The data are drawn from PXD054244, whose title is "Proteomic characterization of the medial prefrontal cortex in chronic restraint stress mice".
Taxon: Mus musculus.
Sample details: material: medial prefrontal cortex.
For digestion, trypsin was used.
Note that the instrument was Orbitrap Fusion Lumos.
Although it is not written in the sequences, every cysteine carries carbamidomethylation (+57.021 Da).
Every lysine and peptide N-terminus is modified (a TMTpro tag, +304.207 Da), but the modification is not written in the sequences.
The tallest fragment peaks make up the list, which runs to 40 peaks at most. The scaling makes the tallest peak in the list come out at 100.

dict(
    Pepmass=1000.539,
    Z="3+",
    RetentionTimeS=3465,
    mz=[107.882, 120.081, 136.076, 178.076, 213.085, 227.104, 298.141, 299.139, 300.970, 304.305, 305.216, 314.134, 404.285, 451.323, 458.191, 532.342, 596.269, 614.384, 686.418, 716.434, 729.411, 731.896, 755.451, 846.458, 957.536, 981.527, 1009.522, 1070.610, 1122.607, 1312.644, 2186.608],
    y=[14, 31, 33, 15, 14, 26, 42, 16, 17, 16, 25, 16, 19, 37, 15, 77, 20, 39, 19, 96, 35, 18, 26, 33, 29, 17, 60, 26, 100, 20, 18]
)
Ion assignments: y(1) (451.323); y(2) (614.384); y(3) (729.411); y(5) (957.536); y(6) (1070.610); b(1) (404.285); b(2) (532.342); b(4) (686.418); b(5) (846.458); b(6) (1009.522); b(7) (1122.607); internal-PE (227.104); internal-PEA (298.141); internal-PSN (299.139); internal-PSNPEA (596.269); imm Y (136.076); whole tag (305.216)
Putative peptide: VQPGCYLPSNPEAIVLDIDYK
Probability correct: 90%
Intensity explained: 66% | Cleavages seen: 11 of 20 | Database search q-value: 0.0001 | Species: Mus musculus | Observed mass: 2998.595 Da | Order not fixed by the main ion series: P3-G4, P8-V15, D17-I18